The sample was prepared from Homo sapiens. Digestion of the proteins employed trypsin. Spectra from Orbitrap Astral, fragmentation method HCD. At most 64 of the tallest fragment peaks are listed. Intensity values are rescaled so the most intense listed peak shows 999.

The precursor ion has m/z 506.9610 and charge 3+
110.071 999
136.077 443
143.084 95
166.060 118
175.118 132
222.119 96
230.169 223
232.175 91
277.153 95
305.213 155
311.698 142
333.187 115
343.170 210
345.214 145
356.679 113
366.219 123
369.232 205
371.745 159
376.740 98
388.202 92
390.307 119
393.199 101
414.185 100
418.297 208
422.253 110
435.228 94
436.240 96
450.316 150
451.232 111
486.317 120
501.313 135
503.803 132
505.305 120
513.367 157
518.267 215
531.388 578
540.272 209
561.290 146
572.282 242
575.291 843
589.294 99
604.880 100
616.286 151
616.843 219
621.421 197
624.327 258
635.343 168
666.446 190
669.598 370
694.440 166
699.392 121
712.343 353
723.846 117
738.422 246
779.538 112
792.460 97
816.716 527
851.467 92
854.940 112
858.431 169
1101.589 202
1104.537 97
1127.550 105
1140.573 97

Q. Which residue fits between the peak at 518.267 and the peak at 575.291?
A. The gap equals 57.024 and corresponds to glycine (G), which has a residue mass of 57.021.

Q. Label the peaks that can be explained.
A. y1 175.12; y3 333.19; y5 518.27; y6 575.29; y7 712.34; y7(2+) 356.68; y10 1101.59; b1 418.30; b2 531.39; b3 694.44; b6(2+) 501.31; b2-H2O 513.37; a1 390.31; a3 666.45; int(LY) 277.15; imm H 110.07; imm Y 136.08; whole tag 305.21

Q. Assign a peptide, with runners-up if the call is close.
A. [TMTpro]-ILYLHGNAGTR
Confidence: 0.99
Other possibilities: nothing close